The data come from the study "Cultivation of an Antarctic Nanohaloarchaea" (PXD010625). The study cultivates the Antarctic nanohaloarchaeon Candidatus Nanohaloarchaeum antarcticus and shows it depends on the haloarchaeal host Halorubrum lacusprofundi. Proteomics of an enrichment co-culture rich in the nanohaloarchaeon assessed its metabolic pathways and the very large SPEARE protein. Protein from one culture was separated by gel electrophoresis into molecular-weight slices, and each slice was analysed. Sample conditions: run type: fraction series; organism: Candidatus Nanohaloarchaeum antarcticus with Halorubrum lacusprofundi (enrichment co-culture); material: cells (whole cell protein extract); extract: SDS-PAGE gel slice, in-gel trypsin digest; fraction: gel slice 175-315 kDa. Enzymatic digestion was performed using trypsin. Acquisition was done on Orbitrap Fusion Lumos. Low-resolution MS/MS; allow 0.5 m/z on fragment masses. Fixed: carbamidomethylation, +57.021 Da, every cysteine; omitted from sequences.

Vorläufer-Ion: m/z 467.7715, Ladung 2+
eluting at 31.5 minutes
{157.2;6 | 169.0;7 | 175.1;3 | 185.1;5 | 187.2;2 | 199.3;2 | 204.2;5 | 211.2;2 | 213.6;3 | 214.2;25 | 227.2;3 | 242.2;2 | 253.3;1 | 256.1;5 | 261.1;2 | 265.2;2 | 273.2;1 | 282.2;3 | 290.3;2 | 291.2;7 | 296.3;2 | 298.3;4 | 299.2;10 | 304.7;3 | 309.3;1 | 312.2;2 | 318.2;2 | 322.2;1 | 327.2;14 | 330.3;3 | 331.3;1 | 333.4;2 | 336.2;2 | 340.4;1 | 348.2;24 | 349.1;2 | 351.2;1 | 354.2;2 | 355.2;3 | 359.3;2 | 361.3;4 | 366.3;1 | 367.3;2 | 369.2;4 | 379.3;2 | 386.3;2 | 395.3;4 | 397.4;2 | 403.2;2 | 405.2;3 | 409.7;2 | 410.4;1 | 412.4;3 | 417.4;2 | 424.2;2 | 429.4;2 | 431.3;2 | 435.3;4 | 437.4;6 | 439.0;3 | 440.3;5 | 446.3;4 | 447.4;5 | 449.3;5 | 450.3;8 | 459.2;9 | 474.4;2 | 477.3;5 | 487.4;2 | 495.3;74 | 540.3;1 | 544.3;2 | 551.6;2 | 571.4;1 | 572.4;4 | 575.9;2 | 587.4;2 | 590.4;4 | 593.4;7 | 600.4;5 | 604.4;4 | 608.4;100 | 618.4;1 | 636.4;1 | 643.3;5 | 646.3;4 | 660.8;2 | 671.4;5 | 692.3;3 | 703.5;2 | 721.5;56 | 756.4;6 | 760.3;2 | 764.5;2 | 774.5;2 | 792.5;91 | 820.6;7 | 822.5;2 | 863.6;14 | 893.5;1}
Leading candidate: AAALLFGSGK - 0.99
Theoretical neutral mass: 933.5284 Da; Error: +0.1 ppm; Share of listed intensity explained: 64%; Measured neutral mass: 933.528 Da
Ion assignments: y2 at 204.2, y3 at 291.2, y4 at 348.2, y5 at 495.3, y6 at 608.4, y7 at 721.5, y8 at 792.5, y9 at 863.6, b3 at 214.2, b4 at 327.2, b5 at 440.3, b6 at 587.4, y5-H2O at 477.3, y6-H2O at 590.4, y8-H2O at 774.5, a4 at 299.2, a5 at 412.4